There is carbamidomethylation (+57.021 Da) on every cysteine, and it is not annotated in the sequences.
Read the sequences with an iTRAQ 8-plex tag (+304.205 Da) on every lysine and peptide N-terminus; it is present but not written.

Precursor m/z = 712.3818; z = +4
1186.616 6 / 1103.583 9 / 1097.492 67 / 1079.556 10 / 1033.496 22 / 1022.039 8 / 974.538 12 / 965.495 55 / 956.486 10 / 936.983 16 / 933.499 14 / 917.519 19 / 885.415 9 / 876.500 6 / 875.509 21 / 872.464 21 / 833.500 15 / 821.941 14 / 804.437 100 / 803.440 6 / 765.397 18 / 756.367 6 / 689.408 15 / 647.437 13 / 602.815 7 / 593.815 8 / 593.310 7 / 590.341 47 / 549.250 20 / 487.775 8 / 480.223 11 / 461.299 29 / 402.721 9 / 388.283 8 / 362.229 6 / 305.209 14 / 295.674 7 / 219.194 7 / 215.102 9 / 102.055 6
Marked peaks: {"480.223": "y4", "593.310": "y5 +I", "756.367": "y6 +Y", "885.415": "y7 +E", "1097.492": "y9 +PD", "549.250": "y9^2", "765.397": "y10^2 +K", "821.941": "y11^2 +L", "872.464": "y12^2 +T", "936.983": "y13^2 +E", "965.495": "y14^2 +G", "1022.039": "y15^2 +I", "1079.556": "y16^2 +D", "362.229": "b1 +G", "461.299": "b2 +V", "590.341": "b3 +E", "689.408": "b4 +V", "804.437": "b5 +D", "917.519": "b6 +I", "974.538": "b7 +G", "1103.583": "b8 +E", "875.509": "b11^2 +TLK", "1033.496": "y9-CH4SO", "933.499": "y14-CH4SO^2", "956.486": "y14-H2O^2", "1186.616": "b9-H2O", "215.102": "int(VD)", "647.437": "int(TLK)", "102.055": "Imm-E", "305.209": "tag ion"}
Candidate sequences:
1) GVEVDIGETLKPDEYIGM(ox)TR, probability 99%
PTMs: oxidation on M18 | Molecular formula: C110[13C]14H204N30[15N]2O41S | Error: -0.4 ppm | Explained intensity: 88% | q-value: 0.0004 | Protein match: Geranylgeranyl diphosphate reductase, chloroplastic (PTTT1_LOCUS1495, A0A8J9T4A5)

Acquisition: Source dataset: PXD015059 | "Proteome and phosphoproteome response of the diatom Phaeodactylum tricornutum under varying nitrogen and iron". Sample organism: Phaeodactylum tricornutum. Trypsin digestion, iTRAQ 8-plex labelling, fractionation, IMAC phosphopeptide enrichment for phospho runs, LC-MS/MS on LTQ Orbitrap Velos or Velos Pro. The sample: material: cells. enzyme=trypsin. Acquired on LTQ Orbitrap Velos.